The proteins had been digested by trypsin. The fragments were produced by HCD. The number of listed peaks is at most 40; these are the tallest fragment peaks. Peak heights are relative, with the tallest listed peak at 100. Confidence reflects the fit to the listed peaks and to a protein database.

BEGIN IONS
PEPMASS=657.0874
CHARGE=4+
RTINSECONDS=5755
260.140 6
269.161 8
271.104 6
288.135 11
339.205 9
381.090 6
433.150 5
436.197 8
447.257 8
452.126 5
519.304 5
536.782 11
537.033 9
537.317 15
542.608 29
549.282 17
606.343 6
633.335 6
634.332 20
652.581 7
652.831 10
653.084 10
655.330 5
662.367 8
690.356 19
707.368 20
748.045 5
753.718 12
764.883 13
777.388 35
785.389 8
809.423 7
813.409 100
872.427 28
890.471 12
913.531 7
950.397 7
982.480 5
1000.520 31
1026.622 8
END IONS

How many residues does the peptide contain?
It contains 22 residues.

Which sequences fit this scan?
(-17.03)-QAAIDRFSKPDSDRFVFLLC(+57.02)TR (confidence 99%)

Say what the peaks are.
436.197: y3, 519.304: internal RFSK, 542.608: y13+++, 549.282: y4, 606.343: y9++, 652.581: precursor-H2O++++, 652.831: precursor-NH3++++, 653.084: precursor-NH3++++ isotope, 655.330: b17+++, 662.367: y5, 707.368: y11++, 753.718: y18+++, 764.883: y12++, 785.389: b7, 813.409: y13++, 872.427: b8, 982.480: b17++, 1000.520: b9

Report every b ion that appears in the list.
b7, b8, b9 and b17.

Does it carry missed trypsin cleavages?
Count: 2. Location: after R6 and R14.

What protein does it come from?
Chromodomain-helicase-DNA-binding protein 7 (CHD7, Q9P2D1), residues 1346 to 1367; the same sequence is also encoded elsewhere (other genes: 2).